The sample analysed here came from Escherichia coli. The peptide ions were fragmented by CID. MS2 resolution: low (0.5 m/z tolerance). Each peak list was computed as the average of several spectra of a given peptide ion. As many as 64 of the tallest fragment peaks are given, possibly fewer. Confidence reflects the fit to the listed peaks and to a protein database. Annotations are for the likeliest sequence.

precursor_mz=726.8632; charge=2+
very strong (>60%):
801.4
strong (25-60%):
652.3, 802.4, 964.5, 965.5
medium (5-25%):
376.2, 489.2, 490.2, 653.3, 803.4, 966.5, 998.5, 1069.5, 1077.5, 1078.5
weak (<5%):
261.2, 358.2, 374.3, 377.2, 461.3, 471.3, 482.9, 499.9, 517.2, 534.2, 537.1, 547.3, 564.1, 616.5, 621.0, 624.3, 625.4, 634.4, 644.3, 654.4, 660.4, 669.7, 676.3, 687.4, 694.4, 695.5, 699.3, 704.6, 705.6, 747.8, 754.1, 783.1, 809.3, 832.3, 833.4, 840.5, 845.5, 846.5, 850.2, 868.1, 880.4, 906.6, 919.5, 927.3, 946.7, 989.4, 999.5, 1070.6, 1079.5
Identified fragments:
y7	801.4
y8 +Y	964.5
y8^2	482.9
y9 +L	1077.5
b3 +DPY	376.2
b4 +L	489.2
b5 +Y	652.3
y6-NH3	687.4
b3-H2O	358.2
a4	461.3
a5	624.3
b3+i	377.2
b4+i	490.2
b5+i	653.3
y7+i	802.4
y8+i	965.5
y9+i	1078.5
Interpretation: DPYLYPGLDIMR, 0.99
Modifications: none; Matched intensity: 75%; Backbone bonds with an ion: 3 of 11; Species: Escherichia coli; Order not fixed by the main ion series: D1-Y3, P6-R12